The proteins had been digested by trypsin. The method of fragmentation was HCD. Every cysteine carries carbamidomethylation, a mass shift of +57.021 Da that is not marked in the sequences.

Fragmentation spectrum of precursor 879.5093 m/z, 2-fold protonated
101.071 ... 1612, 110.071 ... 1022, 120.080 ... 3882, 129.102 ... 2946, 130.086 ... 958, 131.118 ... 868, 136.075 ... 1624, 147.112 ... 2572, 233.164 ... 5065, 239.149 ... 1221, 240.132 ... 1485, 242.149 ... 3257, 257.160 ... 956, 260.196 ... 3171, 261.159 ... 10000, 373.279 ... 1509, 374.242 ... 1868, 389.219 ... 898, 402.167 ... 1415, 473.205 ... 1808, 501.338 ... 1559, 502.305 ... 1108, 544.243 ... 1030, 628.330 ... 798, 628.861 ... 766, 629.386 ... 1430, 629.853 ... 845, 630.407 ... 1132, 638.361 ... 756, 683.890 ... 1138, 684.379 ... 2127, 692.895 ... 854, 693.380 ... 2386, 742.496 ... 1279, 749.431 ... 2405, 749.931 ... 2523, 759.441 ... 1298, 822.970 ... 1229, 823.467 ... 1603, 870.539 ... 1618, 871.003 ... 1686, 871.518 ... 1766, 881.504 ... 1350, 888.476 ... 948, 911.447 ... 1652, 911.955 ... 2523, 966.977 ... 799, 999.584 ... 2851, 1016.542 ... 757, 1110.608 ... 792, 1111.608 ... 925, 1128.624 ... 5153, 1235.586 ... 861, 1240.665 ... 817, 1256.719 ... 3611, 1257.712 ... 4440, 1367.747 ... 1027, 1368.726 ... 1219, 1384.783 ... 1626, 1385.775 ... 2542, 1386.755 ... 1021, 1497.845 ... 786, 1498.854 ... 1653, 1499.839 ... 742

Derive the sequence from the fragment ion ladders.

Since the precursor at m/z 879.5093 has charge 2+, its neutral mass is 1757.004 Da.

Take water plus a proton (19.018) as the start and read the y series from the C-terminus:
y1 147.112: +128.094 = K
y2 260.196: +113.084 = L/I
y3 373.279: +113.083 = L/I
y4 501.338: +128.059 = Q
y5 629.386: +128.048 = Q
y7 870.539: +241.153 = tentatively L/I + Q, order unknown
y8 999.584: +129.045 = E
y9 1128.624: +129.040 = E
y10 1256.719: +128.095 = K
y11 1384.783: +128.064 = Q
Subtract the last y ion from the whole peptide (MH+): 373.23 = residues left unassigned

The b ladder begins at 1.007 (a proton) and is read from the N-terminus:
b2 261.159: +260.152 = tentatively F + L/I, order unknown
b3 374.242: +113.083 = L/I
b4 502.305: +128.063 = Q
b5 630.407: +128.102 = K
b6 759.441: +129.034 = E
b7 888.476: +129.035 = E
b8 1016.542: +128.066 = Q

Across the two ladders, b 1016.542 to the complement of y 629.386: 113.09 = L/I

Result: {260.152}LQKEEQLQQLLK, incomplete where a mass is shown. I and L are not distinguished.

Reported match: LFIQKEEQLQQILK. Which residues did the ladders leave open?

260.152 Da is LF, whose residues add up to 260.152.
Whole peptide: calculated 1757.009 Da, measured 1757.004.

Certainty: 99%
Matched peaks: y(1) at 147.112 | y(2) at 260.196 | y(3) at 373.279 | y(4) at 501.338 | y(5) at 629.386 | y(6) at 742.496 | y(7) at 870.539 | y(8) at 999.584 | y(9) at 1128.624 | y(10) at 1256.719 | y(10)(2+) at 628.861 | y(11) at 1384.783 | y(11)(2+) at 692.895 | y(12) at 1497.845 | y(12)(2+) at 749.431 | y(13)(2+) at 822.970 | b(2) at 261.159 | b(3) at 374.242 | b(4) at 502.305 | b(5) at 630.407 | b(6) at 759.441 | b(7) at 888.476 | b(8) at 1016.542 | b(11)(2+) at 693.380 | b(12)(2+) at 749.931 | y(1)-H2O at 129.102 | y(1)-NH3 at 130.086 | y(9)-H2O at 1110.608 | y(11)-H2O(2+) at 683.890 | b(9)-H2O at 1111.608 | b(10)-NH3 at 1240.665 | b(11)-H2O at 1367.747 | b(11)-NH3 at 1368.726 | b(11)-H2O(2+) at 684.379 | a(2) at 233.164 | p-NH3(2+) at 871.003 | int IQ at 242.149 | int QK at 257.160 | int FIQ at 389.219 | immonium Q at 101.071 | immonium F at 120.080 | y(13)(2+) M+1 at 823.467 | y(10) M+1 at 1257.712 | y(11) M+1 at 1385.775